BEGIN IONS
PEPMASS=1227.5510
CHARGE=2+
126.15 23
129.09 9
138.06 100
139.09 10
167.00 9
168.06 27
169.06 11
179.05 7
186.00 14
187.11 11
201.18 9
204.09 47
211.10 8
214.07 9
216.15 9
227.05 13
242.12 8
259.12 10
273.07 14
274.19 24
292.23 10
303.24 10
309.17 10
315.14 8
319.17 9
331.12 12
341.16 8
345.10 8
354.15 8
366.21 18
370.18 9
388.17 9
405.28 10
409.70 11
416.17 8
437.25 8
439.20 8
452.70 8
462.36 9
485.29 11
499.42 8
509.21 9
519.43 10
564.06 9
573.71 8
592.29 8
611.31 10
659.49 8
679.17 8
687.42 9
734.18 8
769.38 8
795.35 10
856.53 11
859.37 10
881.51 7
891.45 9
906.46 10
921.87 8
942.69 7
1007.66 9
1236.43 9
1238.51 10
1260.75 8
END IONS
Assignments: none made
Assignment: not identified
Precursor neutral mass: 2453.087 Da

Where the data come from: The biological material was derived from Mus musculus. Spectra from Orbitrap Fusion Lumos. Fragment tolerance: 0.5 m/z.